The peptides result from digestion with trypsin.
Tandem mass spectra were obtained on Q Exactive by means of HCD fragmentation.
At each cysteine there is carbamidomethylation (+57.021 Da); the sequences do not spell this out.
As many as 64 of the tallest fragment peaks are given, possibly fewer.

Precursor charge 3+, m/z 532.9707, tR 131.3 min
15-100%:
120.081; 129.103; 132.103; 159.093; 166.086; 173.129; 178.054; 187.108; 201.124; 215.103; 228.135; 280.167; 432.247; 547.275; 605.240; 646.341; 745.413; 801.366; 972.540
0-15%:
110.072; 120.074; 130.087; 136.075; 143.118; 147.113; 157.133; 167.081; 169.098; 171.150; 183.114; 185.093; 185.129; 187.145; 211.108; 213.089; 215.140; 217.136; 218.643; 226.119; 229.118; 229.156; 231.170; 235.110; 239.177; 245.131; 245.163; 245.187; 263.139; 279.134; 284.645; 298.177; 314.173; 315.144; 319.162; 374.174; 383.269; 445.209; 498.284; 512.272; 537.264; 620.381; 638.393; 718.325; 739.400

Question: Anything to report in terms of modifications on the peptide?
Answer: Modifications to report: none.

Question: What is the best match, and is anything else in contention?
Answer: VDPSLIGGLVVDLGDK, secure

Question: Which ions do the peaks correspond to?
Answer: 147.113 -> y1 +K | 319.162 -> y3 +GD | 432.247 -> y4 +L | 547.275 -> y5 +D | 646.341 -> y6 +V | 745.413 -> y7 +V | 972.540 -> y10 +GGL | 215.103 -> b2 +VD | 512.272 -> b5 +PSL | 739.400 -> b8 +IGG | 129.103 -> y1-H2O | 130.087 -> y1-NH3 | 187.108 -> a2 | 228.135 -> internal IGG | 280.167 -> internal PSL-H2O | 298.177 -> internal PSL | 314.173 -> internal VVD

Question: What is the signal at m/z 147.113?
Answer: For m/z 147.113, the assignment is y1: the last residue (K), charge 1+.

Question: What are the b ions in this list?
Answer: b2, b5 and b8.

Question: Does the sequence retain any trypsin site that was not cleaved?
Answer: Zero.

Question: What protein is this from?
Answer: Oligomycin sensitivity conferral protein (NEMVEDRAFT_v1g94346, A7RV43), residues 177 to 192.